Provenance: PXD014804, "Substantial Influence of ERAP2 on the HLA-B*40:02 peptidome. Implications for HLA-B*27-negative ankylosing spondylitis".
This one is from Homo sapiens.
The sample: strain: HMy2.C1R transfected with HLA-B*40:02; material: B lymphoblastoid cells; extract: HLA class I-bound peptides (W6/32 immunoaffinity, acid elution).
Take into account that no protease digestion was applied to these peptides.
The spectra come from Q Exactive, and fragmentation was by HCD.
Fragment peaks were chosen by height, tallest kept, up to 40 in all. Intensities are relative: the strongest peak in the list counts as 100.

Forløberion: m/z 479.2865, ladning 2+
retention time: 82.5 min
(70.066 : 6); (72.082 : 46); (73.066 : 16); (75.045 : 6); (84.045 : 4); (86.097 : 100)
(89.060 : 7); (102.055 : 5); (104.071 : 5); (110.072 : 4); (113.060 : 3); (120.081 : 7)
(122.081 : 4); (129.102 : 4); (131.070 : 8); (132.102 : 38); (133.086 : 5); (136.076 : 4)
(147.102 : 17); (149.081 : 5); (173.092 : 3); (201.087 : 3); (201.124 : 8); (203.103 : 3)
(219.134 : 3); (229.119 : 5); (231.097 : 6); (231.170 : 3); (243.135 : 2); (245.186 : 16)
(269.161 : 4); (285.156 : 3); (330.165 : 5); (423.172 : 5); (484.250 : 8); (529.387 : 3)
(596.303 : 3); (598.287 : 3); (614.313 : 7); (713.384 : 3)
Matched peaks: 132.102 y1 | 245.186 y2 | 231.097 b2 | 330.165 b3 | 614.313 b6 | 713.384 b7 | 596.303 b6-H2O | 203.103 a2 | 201.124 internal EV-CO | 229.119 internal EV | 285.156 internal VQG | 72.082 Imm-V | 84.045 Imm-E-H2O | 86.097 Imm-L/I | 102.055 Imm-E
Call: TEVVQGVLL
Confidence: high, 90%
Close rivals: IDISGQVIL [very low, 5%]
More than one sequence is compatible with the scan.
Modifications: none
Elemental formula: C43H76N10O14
Monoisotopic mass: 956.5542 Da
Precursor error: +4.4 ppm
Matched intensity: 64%
From protein: Eukaryotic translation initiation factor 3 subunit H (EIF3H, O15372)
Organism: Homo sapiens
Residues the ladder does not order: T1-E2, V4-G6